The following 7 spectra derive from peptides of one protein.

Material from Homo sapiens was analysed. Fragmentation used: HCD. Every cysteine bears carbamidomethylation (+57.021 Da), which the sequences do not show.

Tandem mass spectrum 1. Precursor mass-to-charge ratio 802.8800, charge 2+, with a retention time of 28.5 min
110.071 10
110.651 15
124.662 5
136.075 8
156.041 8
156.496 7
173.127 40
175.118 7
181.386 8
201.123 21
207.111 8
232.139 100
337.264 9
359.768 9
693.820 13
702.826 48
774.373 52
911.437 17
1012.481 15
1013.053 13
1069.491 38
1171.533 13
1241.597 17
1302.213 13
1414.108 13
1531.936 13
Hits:
#1 TVYATGTHAQVEDGR, 99%
Peak annotations: {"175.118": "y1", "232.139": "y2", "774.373": "y7", "911.437": "y8", "1012.481": "y9", "1069.491": "y10", "1241.597": "y12", "702.826": "y13 2+", "201.123": "b2", "693.820": "y13-H2O 2+", "173.127": "a2", "110.071": "imm. H", "136.075": "imm. Y"}

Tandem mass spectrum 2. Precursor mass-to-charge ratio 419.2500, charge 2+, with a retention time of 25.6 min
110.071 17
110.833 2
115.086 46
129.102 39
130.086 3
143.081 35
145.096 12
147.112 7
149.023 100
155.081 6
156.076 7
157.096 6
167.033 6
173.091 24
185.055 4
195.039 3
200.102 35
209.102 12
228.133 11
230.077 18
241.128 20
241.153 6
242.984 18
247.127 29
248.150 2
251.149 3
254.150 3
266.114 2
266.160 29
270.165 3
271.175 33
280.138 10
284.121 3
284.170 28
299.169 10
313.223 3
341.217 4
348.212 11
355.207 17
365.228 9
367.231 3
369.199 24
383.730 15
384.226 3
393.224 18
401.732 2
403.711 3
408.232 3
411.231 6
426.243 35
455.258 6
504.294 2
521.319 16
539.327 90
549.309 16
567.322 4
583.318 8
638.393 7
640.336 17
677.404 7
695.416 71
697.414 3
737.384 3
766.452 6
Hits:
#1 AAGVLAAHK, 99%
Peak annotations: {"147.112": "y1", "284.170": "y2", "355.207": "y3", "426.243": "y4", "539.327": "y5", "270.165": "y5 2+", "638.393": "y6", "695.416": "y7", "348.212": "y7 2+", "766.452": "y8", "383.730": "y8 2+", "143.081": "b2", "200.102": "b3", "299.169": "b4", "129.102": "y1-H2O", "130.086": "y1-NH3", "266.160": "y2-H2O", "408.232": "y4-H2O", "115.086": "a2", "271.175": "a4", "157.096": "internal GV", "209.102": "internal AH", "228.133": "internal AGV", "280.138": "internal AAH", "341.217": "internal AGVL", "393.224": "internal LAAH", "110.071": "imm. H"}

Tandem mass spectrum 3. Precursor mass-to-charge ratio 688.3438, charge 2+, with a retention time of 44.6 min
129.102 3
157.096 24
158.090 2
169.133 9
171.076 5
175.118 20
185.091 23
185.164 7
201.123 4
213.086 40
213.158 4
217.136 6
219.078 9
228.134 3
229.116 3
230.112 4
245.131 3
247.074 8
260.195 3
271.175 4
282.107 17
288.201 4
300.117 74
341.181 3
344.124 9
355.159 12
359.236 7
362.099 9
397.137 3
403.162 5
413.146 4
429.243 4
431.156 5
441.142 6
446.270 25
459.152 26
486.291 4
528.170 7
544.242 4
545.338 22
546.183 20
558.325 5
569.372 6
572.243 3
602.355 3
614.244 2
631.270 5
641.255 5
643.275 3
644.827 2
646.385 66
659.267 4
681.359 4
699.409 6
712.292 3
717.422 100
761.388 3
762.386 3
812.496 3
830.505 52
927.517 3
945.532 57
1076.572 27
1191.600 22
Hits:
#1 SPDMDLATVSALR, 99%
Peak annotations: {"175.118": "y1", "288.201": "y2", "359.236": "y3", "446.270": "y4", "545.338": "y5", "646.385": "y6", "717.422": "y7", "830.505": "y8", "945.532": "y9", "1076.572": "y10", "1191.600": "y11", "644.827": "y12 2+", "185.091": "b2", "300.117": "b3", "431.156": "b4", "546.183": "b5", "659.267": "b6", "158.090": "y1-NH3", "271.175": "y2-NH3", "429.243": "y4-NH3", "699.409": "y7-H2O", "812.496": "y8-H2O", "927.517": "y9-H2O", "282.107": "b3-H2O", "413.146": "b4-H2O", "528.170": "b5-H2O", "641.255": "b6-H2O", "712.292": "b7-H2O", "157.096": "a2", "403.162": "a4", "631.270": "a6", "201.123": "internal TV", "213.086": "internal PD", "219.078": "internal DM-CO", "229.116": "internal DL", "247.074": "internal DM", "344.124": "internal PDM", "362.099": "internal DMD", "459.152": "internal PDMD", "643.275": "internal PDMDLA"}

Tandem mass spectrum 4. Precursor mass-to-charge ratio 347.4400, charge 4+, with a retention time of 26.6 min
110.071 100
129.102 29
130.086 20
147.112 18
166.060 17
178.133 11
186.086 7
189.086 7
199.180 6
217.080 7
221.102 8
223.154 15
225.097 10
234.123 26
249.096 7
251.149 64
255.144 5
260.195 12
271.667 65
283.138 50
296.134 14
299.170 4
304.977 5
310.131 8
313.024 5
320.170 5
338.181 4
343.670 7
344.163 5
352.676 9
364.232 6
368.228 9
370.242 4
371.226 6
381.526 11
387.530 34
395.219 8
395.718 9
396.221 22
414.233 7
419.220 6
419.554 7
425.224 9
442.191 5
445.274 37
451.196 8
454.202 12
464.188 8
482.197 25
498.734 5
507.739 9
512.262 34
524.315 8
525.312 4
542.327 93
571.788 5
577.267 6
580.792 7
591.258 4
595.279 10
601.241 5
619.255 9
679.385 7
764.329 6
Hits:
#1 LLHSEQHPGQLK, 99%
Peak annotations: {"147.112": "y1", "260.195": "y2", "445.274": "y4", "542.327": "y5", "271.667": "y5 2+", "679.385": "y6", "512.262": "y9 2+", "580.792": "y10 2+", "387.530": "y10 3+", "425.224": "y11 3+", "364.232": "b3", "129.102": "y1-H2O", "130.086": "y1-NH3", "370.242": "y3-H2O", "371.226": "y3-NH3", "571.788": "y10-H2O 2+", "199.180": "a2", "186.086": "internal GQ", "189.086": "internal SE-CO", "217.080": "internal SE", "223.154": "internal LH-CO", "225.097": "internal HS", "251.149": "internal LH", "283.138": "internal PGQ", "299.170": "internal GQL", "320.170": "internal LHS-H2O", "338.181": "internal LHS", "396.221": "internal PGQL", "482.197": "internal HSEQ", "110.071": "imm. H"}

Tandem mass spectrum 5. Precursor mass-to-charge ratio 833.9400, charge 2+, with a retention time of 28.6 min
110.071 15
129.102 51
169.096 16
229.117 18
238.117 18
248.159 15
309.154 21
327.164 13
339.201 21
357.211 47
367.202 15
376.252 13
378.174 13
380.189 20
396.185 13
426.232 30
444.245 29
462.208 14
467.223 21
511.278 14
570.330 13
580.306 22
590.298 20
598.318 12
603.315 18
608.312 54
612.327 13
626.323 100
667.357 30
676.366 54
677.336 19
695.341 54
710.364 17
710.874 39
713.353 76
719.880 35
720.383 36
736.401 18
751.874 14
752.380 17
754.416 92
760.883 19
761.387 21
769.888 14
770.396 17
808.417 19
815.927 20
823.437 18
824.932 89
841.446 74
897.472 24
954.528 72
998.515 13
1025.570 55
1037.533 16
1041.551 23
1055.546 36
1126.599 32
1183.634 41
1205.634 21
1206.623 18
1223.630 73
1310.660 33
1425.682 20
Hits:
#1 KLDSPAGTALSPSGHTK, 99%
Peak annotations: {"248.159": "y2", "626.323": "y6", "713.353": "y7", "897.472": "y9", "998.515": "y10", "1055.546": "y11", "1223.630": "y13", "1310.660": "y14", "1425.682": "y15", "769.888": "y16 2+", "357.211": "b3", "444.245": "b4", "612.327": "b6", "770.396": "b8", "841.446": "b9", "954.528": "b10", "1041.551": "b11", "710.364": "b15 2+", "760.883": "b16 2+", "129.102": "y1-H2O", "367.202": "y3-H2O", "608.312": "y6-H2O", "695.341": "y7-H2O", "808.417": "y8-H2O", "1037.533": "y11-H2O", "1205.634": "y13-H2O", "1206.623": "y13-NH3", "603.315": "y13-H2O 2+", "761.387": "y16-NH3 2+", "339.201": "b3-H2O", "426.232": "b4-H2O", "752.380": "b8-H2O", "823.437": "b9-H2O", "751.874": "b16-H2O 2+", "824.932": "parent-H2O 2+", "169.096": "internal PA", "229.117": "internal LD", "327.164": "internal PAGT", "110.071": "imm. H"}

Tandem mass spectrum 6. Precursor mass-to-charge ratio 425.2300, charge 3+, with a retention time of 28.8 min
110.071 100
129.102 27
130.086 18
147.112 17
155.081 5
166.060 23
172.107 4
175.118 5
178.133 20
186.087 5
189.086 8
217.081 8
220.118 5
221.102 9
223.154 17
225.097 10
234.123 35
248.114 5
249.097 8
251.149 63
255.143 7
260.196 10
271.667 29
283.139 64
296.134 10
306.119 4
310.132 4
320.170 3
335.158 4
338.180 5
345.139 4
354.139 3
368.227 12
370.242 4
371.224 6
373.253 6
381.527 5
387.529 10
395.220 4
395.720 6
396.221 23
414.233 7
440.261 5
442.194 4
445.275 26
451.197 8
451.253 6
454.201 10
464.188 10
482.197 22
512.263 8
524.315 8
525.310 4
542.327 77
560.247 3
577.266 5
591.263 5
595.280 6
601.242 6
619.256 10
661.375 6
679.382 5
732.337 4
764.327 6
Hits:
#1 LHSEQHPGQLK, 90%
Peak annotations: {"147.112": "y1", "260.196": "y2", "445.275": "y4", "542.327": "y5", "271.667": "y5 2+", "679.382": "y6", "512.263": "y9 2+", "387.529": "y10 3+", "251.149": "b2", "338.180": "b3", "595.280": "b5", "732.337": "b6", "129.102": "y1-H2O", "130.086": "y1-NH3", "370.242": "y3-H2O", "371.224": "y3-NH3", "320.170": "b3-H2O", "577.266": "b5-H2O", "223.154": "a2", "155.081": "internal PG", "186.087": "internal GQ", "189.086": "internal SE-CO", "217.081": "internal SE", "225.097": "internal HS", "283.139": "internal PGQ", "345.139": "internal SEQ", "354.139": "internal HSE", "396.221": "internal PGQL", "482.197": "internal HSEQ", "110.071": "imm. H"}

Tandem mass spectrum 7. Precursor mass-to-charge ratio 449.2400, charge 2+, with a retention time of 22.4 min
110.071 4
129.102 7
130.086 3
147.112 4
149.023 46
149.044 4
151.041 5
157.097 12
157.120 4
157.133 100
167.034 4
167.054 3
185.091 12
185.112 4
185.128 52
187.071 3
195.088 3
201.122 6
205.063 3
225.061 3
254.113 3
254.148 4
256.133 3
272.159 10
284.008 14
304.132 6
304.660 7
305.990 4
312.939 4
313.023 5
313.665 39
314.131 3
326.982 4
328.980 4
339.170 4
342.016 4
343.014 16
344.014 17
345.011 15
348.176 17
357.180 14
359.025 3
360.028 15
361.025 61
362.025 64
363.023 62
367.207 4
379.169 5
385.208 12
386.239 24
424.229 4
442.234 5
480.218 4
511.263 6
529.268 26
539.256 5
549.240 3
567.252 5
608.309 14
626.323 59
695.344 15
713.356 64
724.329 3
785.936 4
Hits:
#1 ALSPSGHTK, 99%
Peak annotations: {"147.112": "y1", "442.234": "y4", "529.268": "y5", "626.323": "y6", "313.665": "y6 2+", "713.356": "y7", "357.180": "y7 2+", "185.128": "b2", "272.159": "b3", "129.102": "y1-H2O", "130.086": "y1-NH3", "367.207": "y3-H2O", "424.229": "y4-H2O", "511.263": "y5-H2O", "256.133": "y5-H2O 2+", "608.309": "y6-H2O", "304.660": "y6-H2O 2+", "695.344": "y7-H2O", "348.176": "y7-H2O 2+", "254.148": "b3-H2O", "157.133": "a2", "157.097": "internal SP-CO", "185.091": "internal SP", "195.088": "internal GH", "201.122": "internal LS", "379.169": "internal PSGH", "385.208": "internal LSPS", "480.218": "internal PSGHT", "110.071": "imm. H"}

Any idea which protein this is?
Pyrroline-5-carboxylate reductase 1, mitochondrial (PYCR1, P32322).

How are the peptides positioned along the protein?
AAGVLAAHK (21-29), SPDMDLATVSALR (34-46), TVYATGTHAQVEDGR (133-147), LLHSEQHPGQLK (217-228), LHSEQHPGQLK (218-228), KLDSPAGTALSPSGHTK (291-307), ALSPSGHTK (299-307).

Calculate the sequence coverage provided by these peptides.
Sequence coverage is 21% (66 of 319 residues).